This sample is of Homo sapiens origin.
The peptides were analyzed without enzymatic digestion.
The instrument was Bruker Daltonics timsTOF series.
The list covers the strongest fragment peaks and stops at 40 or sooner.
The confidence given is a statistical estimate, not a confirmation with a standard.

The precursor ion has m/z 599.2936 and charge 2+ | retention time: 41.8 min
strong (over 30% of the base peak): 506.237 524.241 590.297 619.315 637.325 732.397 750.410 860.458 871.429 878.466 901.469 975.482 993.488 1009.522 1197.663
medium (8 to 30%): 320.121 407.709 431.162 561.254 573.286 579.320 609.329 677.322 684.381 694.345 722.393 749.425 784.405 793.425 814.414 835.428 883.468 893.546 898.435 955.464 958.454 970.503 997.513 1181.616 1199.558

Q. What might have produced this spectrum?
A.
  EAVSHLLQDW - 99%

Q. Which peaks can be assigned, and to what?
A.
320.121,y2
506.237,b5-H2O
524.241,b5
609.329,a6
619.315,b6-H2O
637.325,b6
732.397,b7-H2O
750.410,b7
860.458,b8-H2O
878.466,b8
898.435,y7
975.482,b9-H2O
993.488,b9
997.513,y8

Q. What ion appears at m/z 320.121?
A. The ion observed at m/z 320.121 is y2. It represents the last 2 residues (DW), charge 1+.

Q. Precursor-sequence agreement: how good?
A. Theory gives m/z 599.2986; the error is then -8.3 ppm.

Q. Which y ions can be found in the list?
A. y2, y7 and y8.